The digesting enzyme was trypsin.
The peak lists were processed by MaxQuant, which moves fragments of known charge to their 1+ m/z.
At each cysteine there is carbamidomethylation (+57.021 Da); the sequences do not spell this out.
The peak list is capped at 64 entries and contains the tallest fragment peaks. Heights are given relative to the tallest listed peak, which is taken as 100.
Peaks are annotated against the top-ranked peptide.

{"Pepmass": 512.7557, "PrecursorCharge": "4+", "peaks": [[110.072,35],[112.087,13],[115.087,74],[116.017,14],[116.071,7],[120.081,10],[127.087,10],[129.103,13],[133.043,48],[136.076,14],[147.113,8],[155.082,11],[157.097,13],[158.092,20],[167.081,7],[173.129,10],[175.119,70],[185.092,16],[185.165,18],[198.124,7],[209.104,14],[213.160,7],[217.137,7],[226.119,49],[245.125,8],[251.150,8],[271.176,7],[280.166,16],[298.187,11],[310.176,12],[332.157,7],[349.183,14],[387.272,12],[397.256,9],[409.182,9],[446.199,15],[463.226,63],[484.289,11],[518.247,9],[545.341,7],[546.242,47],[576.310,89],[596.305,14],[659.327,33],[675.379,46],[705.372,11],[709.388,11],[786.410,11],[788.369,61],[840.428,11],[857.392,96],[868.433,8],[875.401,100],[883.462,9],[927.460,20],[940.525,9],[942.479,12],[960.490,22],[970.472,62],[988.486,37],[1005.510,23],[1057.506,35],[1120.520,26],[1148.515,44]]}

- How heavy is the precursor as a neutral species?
  2046.994 Da, calculated as (m/z − 1.00728) × 4.

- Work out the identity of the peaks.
  110.072 immonium H
112.087 immonium R-NH3
133.043 immonium C(cam)
158.092 y1-NH3
175.119 y1
185.165 internal VI-CO
198.124 internal PQ-CO
209.104 b2
213.160 internal VI
226.119 internal PQ
245.125 y2-NH3
251.150 internal HI
332.157 y3-NH3
349.183 y3
409.182 b4
446.199 y4-NH3
463.226 y4
518.247 a5
546.242 b5
576.310 y5
659.327 b6
675.379 y6
786.410 y7-NH3
788.369 b7
857.392 b8-H2O
875.401 b8
883.462 y8-NH3
960.490 a9
970.472 b9-H2O
988.486 b9
1120.520 a10
1148.515 b10

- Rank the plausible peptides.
  HAAEHIESLCPQVINSSR, 0.99

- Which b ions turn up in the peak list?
  b2, b4, b5, b6, b7, b8, b9 and b10.